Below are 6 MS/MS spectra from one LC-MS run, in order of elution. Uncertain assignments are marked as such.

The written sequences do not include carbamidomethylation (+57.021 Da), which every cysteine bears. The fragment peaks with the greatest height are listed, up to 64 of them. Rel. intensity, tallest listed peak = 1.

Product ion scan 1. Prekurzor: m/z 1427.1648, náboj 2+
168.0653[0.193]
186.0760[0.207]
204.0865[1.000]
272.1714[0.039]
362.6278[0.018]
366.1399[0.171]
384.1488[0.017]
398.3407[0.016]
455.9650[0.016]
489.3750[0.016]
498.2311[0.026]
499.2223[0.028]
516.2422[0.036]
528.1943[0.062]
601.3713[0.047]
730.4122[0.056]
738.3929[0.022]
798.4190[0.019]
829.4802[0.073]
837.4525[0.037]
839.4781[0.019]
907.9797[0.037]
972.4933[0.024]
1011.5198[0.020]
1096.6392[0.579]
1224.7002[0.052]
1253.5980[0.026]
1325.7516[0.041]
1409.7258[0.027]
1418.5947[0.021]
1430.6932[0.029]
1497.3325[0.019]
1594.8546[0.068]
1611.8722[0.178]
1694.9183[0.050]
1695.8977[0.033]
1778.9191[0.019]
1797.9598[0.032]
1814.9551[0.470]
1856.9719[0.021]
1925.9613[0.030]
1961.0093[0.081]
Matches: {"AN[+1241.4545]TTQPGIVEGGQVLK": "probable, 90%"}
Protein's organism: Homo sapiens
Neutral mass: 2852.315 Da
Order not fixed by the main ion series: A1-T3, P6-I8, G11-K16
Assignments: [(168.0653, "ox HexNAc-2H2O"), (186.0760, "ox HexNAc-H2O"), (204.0865, "ox HexNAc"), (366.1399, "ox HexHexNAc"), (498.2311, "b5-H2O+"), (499.2223, "b5-NH3+"), (516.2422, "b5+"), (528.1943, "ox Hex2HexNAc"), (601.3713, "y6+"), (730.4122, "y7+"), (829.4802, "y8+"), (907.9797, "Y1++"), (1011.5198, "b10+"), (1096.6392, "y11+"), (1224.7002, "y12+"), (1325.7516, "y13+"), (1611.8722, "Y0+"), (1814.9551, "Y1+"), (1961.0093, "Y1+Fuc+")]

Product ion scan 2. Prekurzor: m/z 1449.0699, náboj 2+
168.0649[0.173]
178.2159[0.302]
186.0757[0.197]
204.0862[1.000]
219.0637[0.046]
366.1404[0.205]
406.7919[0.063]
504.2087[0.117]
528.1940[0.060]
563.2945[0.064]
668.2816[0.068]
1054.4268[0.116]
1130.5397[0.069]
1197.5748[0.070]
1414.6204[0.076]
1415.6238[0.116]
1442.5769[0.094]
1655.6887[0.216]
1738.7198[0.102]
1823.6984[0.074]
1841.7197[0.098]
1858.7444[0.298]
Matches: {"NVCDICTDDLMGSR plus an N-glycan near 1241 Da; its composition is open": "probable, 90%"}
Neutral mass: 2896.125 Da
Assignments: [(168.0649, "ox HexNAc-2H2O"), (186.0757, "ox HexNAc-H2O"), (204.0862, "ox HexNAc"), (366.1404, "ox HexHexNAc"), (528.1940, "ox Hex2HexNAc"), (563.2945, "y5+"), (1054.4268, "y9+"), (1442.5769, "y12+"), (1655.6887, "Y0+"), (1858.7444, "Y1+")]

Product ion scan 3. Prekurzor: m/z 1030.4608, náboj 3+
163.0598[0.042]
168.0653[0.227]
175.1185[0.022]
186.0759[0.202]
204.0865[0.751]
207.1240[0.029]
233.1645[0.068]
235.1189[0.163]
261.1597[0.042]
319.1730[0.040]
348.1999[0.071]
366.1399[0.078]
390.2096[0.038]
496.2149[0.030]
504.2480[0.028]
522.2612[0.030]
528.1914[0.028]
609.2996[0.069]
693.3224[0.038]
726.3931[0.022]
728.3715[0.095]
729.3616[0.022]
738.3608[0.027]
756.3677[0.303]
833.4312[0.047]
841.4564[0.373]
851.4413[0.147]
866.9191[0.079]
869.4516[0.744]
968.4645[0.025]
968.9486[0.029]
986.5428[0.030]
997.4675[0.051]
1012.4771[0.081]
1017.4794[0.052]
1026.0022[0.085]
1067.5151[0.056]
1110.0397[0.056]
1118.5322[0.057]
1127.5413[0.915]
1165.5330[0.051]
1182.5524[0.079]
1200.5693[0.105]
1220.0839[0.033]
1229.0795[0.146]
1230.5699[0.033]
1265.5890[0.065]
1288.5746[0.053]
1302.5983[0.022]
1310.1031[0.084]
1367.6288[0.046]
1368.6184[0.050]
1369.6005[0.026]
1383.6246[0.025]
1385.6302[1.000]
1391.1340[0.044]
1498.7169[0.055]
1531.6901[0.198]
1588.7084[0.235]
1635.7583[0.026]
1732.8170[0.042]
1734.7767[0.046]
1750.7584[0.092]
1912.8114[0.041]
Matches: {"FLSSSPHLPPSSYFN[+1038.3751]ASGR": "probable, 90%"}
Protein's organism: Homo sapiens
Neutral mass: 3088.361 Da
Order not fixed by the main ion series: F1-L2, P6-H7, P9-F14, S17-G18
Assignments: [(168.0653, "ox HexNAc-2H2O"), (175.1185, "y1+"), (186.0759, "ox HexNAc-H2O"), (204.0865, "ox HexNAc"), (207.1240, "int. PH-CO"), (233.1645, "a2+"), (235.1189, "int. PH"), (261.1597, "b2+"), (319.1730, "y3+"), (348.1999, "int. PHL"), (366.1399, "ox HexHexNAc"), (390.2096, "y4+"), (496.2149, "int. YFNA"), (504.2480, "y5+"), (522.2612, "b5+"), (528.1914, "ox Hex2HexNAc"), (728.3715, "a7+"), (738.3608, "b7-H2O+"), (756.3677, "b7+"), (841.4564, "a8+"), (851.4413, "b8-H2O+"), (866.9191, "b16++"), (869.4516, "b8+"), (1026.0022, "Y0++"), (1127.5413, "Y1++"), (1165.5330, "y11-NH3+"), (1182.5524, "y11+"), (1200.5693, "Y1+Fuc++"), (1229.0795, "Y2++"), (1310.1031, "Y3++"), (1391.1340, "Y4++"), (1732.8170, "b16+")]

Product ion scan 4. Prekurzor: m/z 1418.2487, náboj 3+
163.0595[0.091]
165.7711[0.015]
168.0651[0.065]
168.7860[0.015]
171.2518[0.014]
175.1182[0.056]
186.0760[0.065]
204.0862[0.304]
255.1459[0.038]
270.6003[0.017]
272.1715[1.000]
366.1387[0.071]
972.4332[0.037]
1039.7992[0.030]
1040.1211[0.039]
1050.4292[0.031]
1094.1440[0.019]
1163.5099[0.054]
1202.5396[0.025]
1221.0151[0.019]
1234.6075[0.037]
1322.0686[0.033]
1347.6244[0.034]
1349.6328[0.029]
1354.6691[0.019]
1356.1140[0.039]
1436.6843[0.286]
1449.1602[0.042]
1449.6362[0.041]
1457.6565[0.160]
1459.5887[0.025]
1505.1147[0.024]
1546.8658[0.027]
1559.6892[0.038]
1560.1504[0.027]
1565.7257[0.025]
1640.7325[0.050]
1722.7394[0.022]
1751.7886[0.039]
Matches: {"HNN[+1540.5285]DTQHIWESDSNEFSVIADPR as its M+1 isotope": "probable, 90%"}
Protein's organism: Homo sapiens
Neutral mass: 4251.724 Da (M+1 peak)
Order not fixed by the main ion series: H1-I8, W9-S11, S13-D21
Assignments: [(168.0651, "ox HexNAc-2H2O"), (175.1182, "y1+"), (186.0760, "ox HexNAc-H2O"), (204.0862, "ox HexNAc"), (255.1459, "y2-NH3+"), (272.1715, "y2+"), (366.1387, "ox HexHexNAc"), (1039.7992, "Y2+++"), (1234.6075, "y11+"), (1349.6328, "y12+"), (1356.1140, "Y0++"), (1457.6565, "Y1++"), (1459.5887, "b12-H2O+"), (1751.7886, "y15+")]

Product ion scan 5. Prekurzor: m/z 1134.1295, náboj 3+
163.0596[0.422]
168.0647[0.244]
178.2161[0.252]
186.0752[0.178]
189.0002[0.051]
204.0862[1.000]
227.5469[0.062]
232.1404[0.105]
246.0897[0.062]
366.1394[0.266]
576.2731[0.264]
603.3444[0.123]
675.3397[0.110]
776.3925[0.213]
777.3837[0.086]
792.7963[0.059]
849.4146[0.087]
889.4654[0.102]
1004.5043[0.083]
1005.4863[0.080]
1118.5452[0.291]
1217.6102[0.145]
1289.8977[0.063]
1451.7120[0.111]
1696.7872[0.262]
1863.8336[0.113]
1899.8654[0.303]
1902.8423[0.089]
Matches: {"N[+1702.5813]MSFVNDLTVTQDGR as its M+1 isotope": "probable, 90%"}
Protein's organism: Homo sapiens
Neutral mass: 3399.367 Da (M+1 peak)
Order not fixed by the main ion series: N1-M2, S3-F4, T11-D13, G14-R15
Assignments: [(168.0647, "ox HexNAc-2H2O"), (186.0752, "ox HexNAc-H2O"), (204.0862, "ox HexNAc"), (232.1404, "y2+"), (246.0897, "b2+"), (366.1394, "ox HexHexNAc"), (576.2731, "y5+"), (675.3397, "y6+"), (776.3925, "y7+"), (889.4654, "y8+"), (1004.5043, "y9+"), (1118.5452, "y10+"), (1217.6102, "y11+"), (1451.7120, "y13+"), (1696.7872, "Y0+"), (1899.8654, "Y1+")]

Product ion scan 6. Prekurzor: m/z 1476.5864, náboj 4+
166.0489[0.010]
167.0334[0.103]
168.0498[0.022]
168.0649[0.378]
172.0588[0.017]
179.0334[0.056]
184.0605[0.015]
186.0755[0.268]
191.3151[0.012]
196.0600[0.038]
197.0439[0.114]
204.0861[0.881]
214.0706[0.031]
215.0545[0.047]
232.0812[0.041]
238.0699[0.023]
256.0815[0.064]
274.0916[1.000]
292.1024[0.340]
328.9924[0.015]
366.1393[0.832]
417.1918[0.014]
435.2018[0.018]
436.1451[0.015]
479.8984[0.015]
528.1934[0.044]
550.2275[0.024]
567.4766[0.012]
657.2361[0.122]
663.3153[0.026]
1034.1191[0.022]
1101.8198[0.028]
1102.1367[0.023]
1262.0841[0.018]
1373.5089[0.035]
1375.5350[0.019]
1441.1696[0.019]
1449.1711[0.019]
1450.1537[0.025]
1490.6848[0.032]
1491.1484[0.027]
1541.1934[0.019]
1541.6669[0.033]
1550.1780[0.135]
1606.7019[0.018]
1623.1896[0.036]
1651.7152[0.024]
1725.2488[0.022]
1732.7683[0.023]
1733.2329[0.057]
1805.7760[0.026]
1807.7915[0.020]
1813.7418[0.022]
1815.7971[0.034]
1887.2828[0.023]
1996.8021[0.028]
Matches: unknown
Neutral mass: 5902.316 Da

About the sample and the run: The biological material was derived from Homo sapiens. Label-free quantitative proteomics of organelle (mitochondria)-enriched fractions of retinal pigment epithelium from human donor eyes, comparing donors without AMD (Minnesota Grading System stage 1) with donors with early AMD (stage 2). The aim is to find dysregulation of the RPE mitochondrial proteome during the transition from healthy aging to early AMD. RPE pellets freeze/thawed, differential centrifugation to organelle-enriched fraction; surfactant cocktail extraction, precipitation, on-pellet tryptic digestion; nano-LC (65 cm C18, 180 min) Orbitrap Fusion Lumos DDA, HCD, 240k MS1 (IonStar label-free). The sample: material: retinal pigment epithelium, organelle-enriched fraction; clinical group: no AMD (Minnesota Grading System stage 1). Protein digestion was performed with trypsin. MS/MS acquired on Orbitrap Fusion Lumos.